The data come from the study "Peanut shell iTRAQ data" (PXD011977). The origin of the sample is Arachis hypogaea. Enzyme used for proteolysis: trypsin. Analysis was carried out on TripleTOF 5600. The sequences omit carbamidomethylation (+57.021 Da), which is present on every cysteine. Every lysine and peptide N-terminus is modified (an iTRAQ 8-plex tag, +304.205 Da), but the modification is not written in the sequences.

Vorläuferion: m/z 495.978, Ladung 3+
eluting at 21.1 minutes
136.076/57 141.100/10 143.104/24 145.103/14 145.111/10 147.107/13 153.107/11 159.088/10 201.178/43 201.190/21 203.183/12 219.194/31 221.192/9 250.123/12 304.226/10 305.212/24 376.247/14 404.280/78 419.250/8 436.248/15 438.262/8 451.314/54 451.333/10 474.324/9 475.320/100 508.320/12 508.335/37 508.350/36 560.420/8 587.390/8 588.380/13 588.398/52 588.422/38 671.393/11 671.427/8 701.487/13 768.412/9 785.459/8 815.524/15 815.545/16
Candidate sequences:
1. VALINYGK, very strong
PTMs: only the fixed ones
Share of listed intensity explained: 51%
Bonds covered: 7 of 7
Residues whose order the peaks leave open: none
What each peak is:
136.076/57 [Imm-Y] 141.100/10 [none] 143.104/24 [none] 145.103/14 [none] 145.111/10 [none] 147.107/13 [none] 153.107/11 [none] 159.088/10 [none] 201.178/43 [none] 201.190/21 [none] 203.183/12 [none] 219.194/31 [none] 221.192/9 [none] 250.123/12 [none] 304.226/10 [none] 305.212/24 [tag ion] 376.247/14 [none] 404.280/78 [b_1] 419.250/8 [none] 436.248/15 [none] 438.262/8 [none] 451.314/54 [y_1] 451.333/10 [none] 474.324/9 [none] 475.320/100 [b_2] 508.320/12 [none] 508.335/37 [y_2] 508.350/36 [none] 560.420/8 [none] 587.390/8 [none] 588.380/13 [none] 588.398/52 [b_3] 588.422/38 [none] 671.393/11 [y_3] 671.427/8 [none] 701.487/13 [b_4] 768.412/9 [y_4-NH3] 785.459/8 [y_4] 815.524/15 [b_5] 815.545/16 [none]